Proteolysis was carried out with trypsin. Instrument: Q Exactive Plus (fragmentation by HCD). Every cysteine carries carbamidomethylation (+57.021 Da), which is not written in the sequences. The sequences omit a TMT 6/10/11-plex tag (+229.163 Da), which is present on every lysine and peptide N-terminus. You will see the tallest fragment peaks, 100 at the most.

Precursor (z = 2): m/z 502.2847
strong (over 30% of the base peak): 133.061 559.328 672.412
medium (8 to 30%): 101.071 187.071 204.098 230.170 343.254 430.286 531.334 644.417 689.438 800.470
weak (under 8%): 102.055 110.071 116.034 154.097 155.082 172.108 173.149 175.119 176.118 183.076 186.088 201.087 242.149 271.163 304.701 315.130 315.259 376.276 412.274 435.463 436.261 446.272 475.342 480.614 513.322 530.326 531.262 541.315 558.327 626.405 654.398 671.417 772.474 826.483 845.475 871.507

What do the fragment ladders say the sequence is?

Precursor m/z = 502.2847, charge = 2+, neutral mass = 1002.555 Da.

b-ion series, N-terminus onward, starting at 1.007 (a proton):
b1 343.254: +342.247 = L/I with the terminal +229.16
b2 430.286: +87.032 = S
b3 559.328: +129.042 = E
b4 672.412: +113.084 = L/I
b5 800.470: +128.058 = Q
b6 871.507: +71.037 = A
Difference between MH+ less water and the last b ion: 114.04 = N

matched_peptide = ISELQAN; calculated_mass = 1002.555 Da. Caveat: nothing in these steps tells L from I.

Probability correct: 99%
Peak assignments: 101.071 is immonium Q | 102.055 is immonium E | 116.034 is y1-NH3 | 133.061 is y1 | 186.088 is y2-H2O | 187.071 is y2-NH3 | 204.098 is y2 | 230.170 is cleaved tag | 242.149 is int. LQ | 315.130 is y3-NH3 | 315.259 is a1 | 343.254 is b1 | 412.274 is b2-H2O | 430.286 is b2 | 531.334 is a3 | 541.315 is b3-H2O | 559.328 is b3 | 644.417 is a4 | 654.398 is b4-H2O | 672.412 is b4 | 772.474 is a5 | 800.470 is b5 | 871.507 is b6